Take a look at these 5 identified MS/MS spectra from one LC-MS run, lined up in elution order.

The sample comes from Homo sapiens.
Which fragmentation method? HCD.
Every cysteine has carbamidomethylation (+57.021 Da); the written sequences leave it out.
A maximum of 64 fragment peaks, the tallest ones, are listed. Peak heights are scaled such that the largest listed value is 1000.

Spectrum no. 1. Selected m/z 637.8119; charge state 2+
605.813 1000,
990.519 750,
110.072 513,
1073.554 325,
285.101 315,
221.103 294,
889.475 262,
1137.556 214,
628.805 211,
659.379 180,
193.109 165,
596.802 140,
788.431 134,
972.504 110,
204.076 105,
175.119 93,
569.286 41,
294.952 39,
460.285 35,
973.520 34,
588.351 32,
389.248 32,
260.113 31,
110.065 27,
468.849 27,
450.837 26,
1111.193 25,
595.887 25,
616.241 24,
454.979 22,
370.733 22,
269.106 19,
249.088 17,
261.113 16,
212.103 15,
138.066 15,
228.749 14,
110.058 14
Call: HM[+15.9949]TTEAQATIR (0.99)
Elemental formula: C51H87N17O19S
Intensity explained: 85%
Cleavages seen: 9 of 10
Organism: Homo sapiens
Ion assignments:
m/z 110.072: H immonium
m/z 175.119: y1
m/z 221.103: b2-CH4SO
m/z 249.088: int. M[+15.9949]T
m/z 285.101: b2
m/z 389.248: y3
m/z 460.285: y4
m/z 569.286: y10++
m/z 588.351: y5
m/z 605.813: precursor-CH4SO++
m/z 616.241: b5
m/z 628.805: precursor-H2O++
m/z 659.379: y6
m/z 788.431: y7
m/z 889.475: y8
m/z 972.504: y9-H2O
m/z 990.519: y9
m/z 1073.554: y10-CH4SO
m/z 1137.556: y10

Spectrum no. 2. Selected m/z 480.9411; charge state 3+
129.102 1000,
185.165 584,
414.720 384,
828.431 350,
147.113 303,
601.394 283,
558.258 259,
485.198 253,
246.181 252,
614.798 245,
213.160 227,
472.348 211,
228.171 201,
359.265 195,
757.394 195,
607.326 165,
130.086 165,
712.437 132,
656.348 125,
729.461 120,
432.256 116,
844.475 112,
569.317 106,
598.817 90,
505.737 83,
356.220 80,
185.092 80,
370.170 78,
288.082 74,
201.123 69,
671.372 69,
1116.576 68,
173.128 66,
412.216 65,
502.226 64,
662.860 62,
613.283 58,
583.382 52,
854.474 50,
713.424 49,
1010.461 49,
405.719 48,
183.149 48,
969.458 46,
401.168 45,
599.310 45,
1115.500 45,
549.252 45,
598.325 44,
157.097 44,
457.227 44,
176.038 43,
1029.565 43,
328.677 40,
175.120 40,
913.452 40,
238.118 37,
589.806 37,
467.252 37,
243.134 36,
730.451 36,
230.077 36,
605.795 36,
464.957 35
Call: VKPSANDQELLVK (0.99)
Elemental formula: C63H109N17O21
Intensity explained: 48%
Cleavages seen: 11 of 12
Organism: Homo sapiens
Ion assignments:
m/z 129.102: y1-H2O
m/z 130.086: y1-NH3
m/z 147.113: y1
m/z 228.171: b2
m/z 246.181: y2
m/z 356.220: y6-H2O++
m/z 359.265: y3
m/z 370.170: int. PSAN
m/z 472.348: y4
m/z 485.198: int. PSAND
m/z 583.382: y5-H2O
m/z 589.806: b11-NH3++
m/z 598.325: b11++
m/z 598.817: y11-NH3++
m/z 601.394: y5
m/z 607.326: y11++
m/z 662.860: y12-NH3++
m/z 671.372: y12++
m/z 729.461: y6
m/z 844.475: y7
m/z 969.458: b9
m/z 1029.565: y9
m/z 1116.576: y10

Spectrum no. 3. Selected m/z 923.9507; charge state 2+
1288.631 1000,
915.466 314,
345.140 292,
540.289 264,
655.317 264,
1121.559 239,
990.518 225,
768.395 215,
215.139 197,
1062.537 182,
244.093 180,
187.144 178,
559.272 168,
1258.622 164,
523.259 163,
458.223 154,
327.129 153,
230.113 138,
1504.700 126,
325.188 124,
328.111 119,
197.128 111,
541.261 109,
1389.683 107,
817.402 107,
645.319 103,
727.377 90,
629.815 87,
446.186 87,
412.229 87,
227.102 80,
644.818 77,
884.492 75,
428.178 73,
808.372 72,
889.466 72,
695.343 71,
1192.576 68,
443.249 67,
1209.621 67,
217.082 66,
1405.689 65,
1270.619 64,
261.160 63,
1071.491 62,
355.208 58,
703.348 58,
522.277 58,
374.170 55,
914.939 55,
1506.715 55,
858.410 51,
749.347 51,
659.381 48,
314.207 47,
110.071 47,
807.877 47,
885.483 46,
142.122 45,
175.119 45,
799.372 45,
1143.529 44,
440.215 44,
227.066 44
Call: LTQDTPEFFIDQGHAK (0.99)
Elemental formula: C83H123N21O27
Intensity explained: 73%
Cleavages seen: 11 of 15
Organism: Homo sapiens
Ion assignments:
m/z 110.071: H immonium
m/z 187.144: a2
m/z 197.128: b2-H2O
m/z 215.139: b2
m/z 217.082: int. DT
m/z 227.102: int. PE
m/z 230.113: int. TQ
m/z 244.093: int. QD
m/z 261.160: int. FI
m/z 325.188: b3-H2O
m/z 327.129: int. TQD-H2O
m/z 345.140: int. TQD
m/z 355.208: y3
m/z 374.170: int. PEF
m/z 412.229: y4
m/z 440.215: b4-H2O
m/z 446.186: int. TQDT
m/z 458.223: b4
m/z 523.259: y5-NH3
m/z 540.289: y5
m/z 541.261: b5-H2O
m/z 559.272: b5
m/z 644.818: y11++
m/z 645.319: y11++ M+1
m/z 655.317: y6
m/z 695.343: y12++
m/z 749.347: int. PEFFID
m/z 768.395: y7
m/z 807.877: y14-H2O++
m/z 808.372: y14-NH3++
m/z 858.410: y15-H2O++
m/z 914.939: precursor-H2O++
m/z 915.466: y8
m/z 1062.537: y9
m/z 1192.576: b10
m/z 1270.619: y11-H2O
m/z 1288.631: y11
m/z 1389.683: y12
m/z 1504.700: y13

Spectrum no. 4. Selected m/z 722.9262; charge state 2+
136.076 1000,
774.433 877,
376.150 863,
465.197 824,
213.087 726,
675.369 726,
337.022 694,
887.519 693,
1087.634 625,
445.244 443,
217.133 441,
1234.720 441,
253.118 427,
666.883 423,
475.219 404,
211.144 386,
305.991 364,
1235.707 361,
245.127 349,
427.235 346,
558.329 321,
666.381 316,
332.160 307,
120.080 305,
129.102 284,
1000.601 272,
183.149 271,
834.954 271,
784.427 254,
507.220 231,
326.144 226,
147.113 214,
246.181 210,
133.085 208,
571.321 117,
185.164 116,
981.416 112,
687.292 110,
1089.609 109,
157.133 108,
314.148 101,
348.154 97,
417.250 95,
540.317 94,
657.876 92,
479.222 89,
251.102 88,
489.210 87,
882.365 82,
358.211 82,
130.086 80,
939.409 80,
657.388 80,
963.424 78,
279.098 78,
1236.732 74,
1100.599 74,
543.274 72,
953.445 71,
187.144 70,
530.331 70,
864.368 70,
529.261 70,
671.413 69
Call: IPFSLIVSQDVVK (0.99)
Elemental formula: C68H113N15O19
Intensity explained: 43%
Cleavages seen: 10 of 12
Organism: Homo sapiens
Ion assignments:
m/z 120.080: F immonium
m/z 129.102: y1-H2O
m/z 130.086: y1-NH3
m/z 147.113: y1
m/z 183.149: a2
m/z 211.144: b2
m/z 246.181: y2
m/z 314.148: int. PFS-H2O
m/z 332.160: int. PFS
m/z 358.211: b3
m/z 417.250: a4
m/z 427.235: b4-H2O
m/z 445.244: b4
m/z 530.331: a5
m/z 540.317: b5-H2O
m/z 558.329: b5
m/z 666.381: y12++
m/z 666.883: y12++ M+1
m/z 671.413: b6
m/z 675.369: y6
m/z 774.433: y7
m/z 887.519: y8
m/z 1000.601: y9
m/z 1087.634: y10
m/z 1100.599: b10

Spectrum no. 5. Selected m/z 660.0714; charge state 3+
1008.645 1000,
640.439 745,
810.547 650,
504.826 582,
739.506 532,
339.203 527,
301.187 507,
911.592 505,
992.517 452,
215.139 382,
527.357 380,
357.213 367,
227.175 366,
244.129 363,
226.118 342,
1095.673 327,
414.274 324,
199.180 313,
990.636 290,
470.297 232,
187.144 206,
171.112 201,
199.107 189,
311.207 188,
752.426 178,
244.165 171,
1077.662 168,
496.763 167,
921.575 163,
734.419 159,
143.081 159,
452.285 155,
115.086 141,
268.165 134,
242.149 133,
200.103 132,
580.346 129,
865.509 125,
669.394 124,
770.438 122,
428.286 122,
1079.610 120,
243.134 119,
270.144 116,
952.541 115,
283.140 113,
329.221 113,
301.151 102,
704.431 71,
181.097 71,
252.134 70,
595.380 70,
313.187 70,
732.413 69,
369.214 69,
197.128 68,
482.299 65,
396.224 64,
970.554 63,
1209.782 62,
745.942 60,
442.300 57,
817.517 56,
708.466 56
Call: AATLIQATLSPTAVLILGPK (0.99)
Elemental formula: C91H160N22O26
Intensity explained: 87%
Cleavages seen: 16 of 19
Organism: Homo sapiens
Ion assignments:
m/z 115.086: a2
m/z 143.081: b2
m/z 171.112: int. AV
m/z 181.097: int. PT-H2O
m/z 187.144: int. TL-CO
m/z 197.128: int. TL-H2O
m/z 199.107: int. PT
m/z 199.180: int. LI-CO
m/z 200.103: int. QA
m/z 215.139: int. TL
m/z 226.118: b3-H2O
m/z 227.175: int. LI
m/z 242.149: int. IQ
m/z 244.129: b3
m/z 244.165: y2
m/z 252.134: int. PTA-H2O
m/z 268.165: int. LGP
m/z 270.144: int. PTA
m/z 283.140: int. QAT-H2O
m/z 301.151: int. QAT
m/z 301.187: y3
m/z 313.187: int. IQA
m/z 329.221: a4
m/z 339.203: b4-H2O
m/z 357.213: b4
m/z 369.214: int. PTAV
m/z 414.274: y4
m/z 442.300: a5
m/z 452.285: b5-H2O
m/z 470.297: b5
m/z 482.299: int. PTAVL
m/z 504.826: y10++
m/z 527.357: y5
m/z 580.346: b6-H2O
m/z 595.380: int. PTAVLI
m/z 640.439: y6
m/z 669.394: b7
m/z 739.506: y7
m/z 752.426: b8-H2O
m/z 770.438: b8
m/z 810.547: y8
m/z 865.509: b9-H2O
m/z 911.592: y9
m/z 952.541: b10-H2O
m/z 970.554: b10
m/z 990.636: y10-H2O
m/z 1008.645: y10
m/z 1077.662: y11-H2O
m/z 1095.673: y11